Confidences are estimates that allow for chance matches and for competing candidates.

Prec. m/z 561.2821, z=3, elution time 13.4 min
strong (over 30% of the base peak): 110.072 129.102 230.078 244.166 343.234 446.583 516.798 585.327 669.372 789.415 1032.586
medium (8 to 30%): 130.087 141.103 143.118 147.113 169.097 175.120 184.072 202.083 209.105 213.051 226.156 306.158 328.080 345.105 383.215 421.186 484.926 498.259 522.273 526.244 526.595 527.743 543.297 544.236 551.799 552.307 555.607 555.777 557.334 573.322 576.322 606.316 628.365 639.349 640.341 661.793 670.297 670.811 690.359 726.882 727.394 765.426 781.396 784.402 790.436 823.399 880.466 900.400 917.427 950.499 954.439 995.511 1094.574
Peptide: NDDPAHPAVHAVDVPK, 0.99
Modifications: none | Formula: C73H112N22O24 | Error: +1.5 ppm | Bonds covered: 11 of 15 | Protein: DNA topoisomerase 1 (topA, Q6LYN4) | Location: 358-373 | Species: Methanococcus maripaludis | Observed mass: 1680.824 Da | Order not shown by the fragments: P4-A5, P7-V9, V12-D13
Fragment assignments:
110.07,imm. H
129.10,y_1-H2O
130.09,y_1-NH3
141.10,int PA-CO
147.11,y_1
169.10,int PA
202.08,a_2
209.11,int AH
213.05,b_2-NH3
226.16,y_2-H2O
230.08,b_2
244.17,y_2
306.16,int PAH
328.08,b_3-NH3
343.23,y_3
345.11,b_3
383.22,y_7 2+
421.19,int DPAH
446.58,y_13 3+
484.93,y_14 3+
516.80,y_10 2+
527.74,b_10 2+
555.61,precursor-NH3 3+
557.33,y_5
576.32,y_11-H2O 2+
585.33,y_11 2+
628.37,y_6
661.79,b_13-NH3 2+
669.37,y_13 2+
670.30,b_13 2+
726.88,y_14 2+
765.43,y_7
784.40,y_15 2+
1032.59,y_10

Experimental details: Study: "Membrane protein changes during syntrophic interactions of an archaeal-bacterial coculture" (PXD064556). Species listed for the study: Nitratidesulfovibrio vulgaris str. Hildenborough and Methanococcus maripaludis S2. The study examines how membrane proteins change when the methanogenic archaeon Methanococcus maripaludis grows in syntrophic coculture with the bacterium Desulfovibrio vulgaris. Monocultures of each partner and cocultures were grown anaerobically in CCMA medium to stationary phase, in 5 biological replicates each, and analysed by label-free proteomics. Conditions of this sample: treatment: monoculture; material: whole cells; medium: CCMA medium, anaerobic, 37 °C; time: stationary phase. Digest: trypsin. Spectra from Orbitrap Exploris 480, fragmentation method HCD.